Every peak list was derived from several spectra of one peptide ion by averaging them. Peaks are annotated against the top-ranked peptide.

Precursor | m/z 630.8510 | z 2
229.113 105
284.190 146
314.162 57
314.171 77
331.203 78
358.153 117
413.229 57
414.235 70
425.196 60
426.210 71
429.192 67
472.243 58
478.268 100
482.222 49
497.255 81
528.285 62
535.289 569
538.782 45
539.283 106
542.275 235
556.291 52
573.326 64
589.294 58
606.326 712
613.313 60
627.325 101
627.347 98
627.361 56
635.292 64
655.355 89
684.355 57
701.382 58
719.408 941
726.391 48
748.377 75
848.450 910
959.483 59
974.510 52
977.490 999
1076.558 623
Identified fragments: 331.20 = y3 +GVR | 478.27 = y4 +F | 535.29 = y5 +G | 606.33 = y6 +A | 719.41 = y7 +L | 848.45 = y8 +E | 977.49 = y9 +E | 1076.56 = y10 +V | 538.78 = y10++ | 284.19 = b3 +AIV | 413.23 = b4 +E | 542.28 = b5 +E | 655.36 = b6 +L | 726.39 = b7 +A | 589.29 = y6-NH3 | 959.48 = y9-H2O | 627.36 = a6 | 229.11 = int. VE | 314.16 = int. ELA | 358.15 = int. VEE
Rank 1: AIVEELAGFGVR
Reliability: firm
Other contenders: none in contention
Modifications: none | Monoisotopic mass: 1259.6874 Da | Intensity explained: 81% | Cleavages seen: 8 of 11 | Stretches of unproven order: A1-I2, G10-R12

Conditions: Sample: Zea mays. Fragmentation = CID.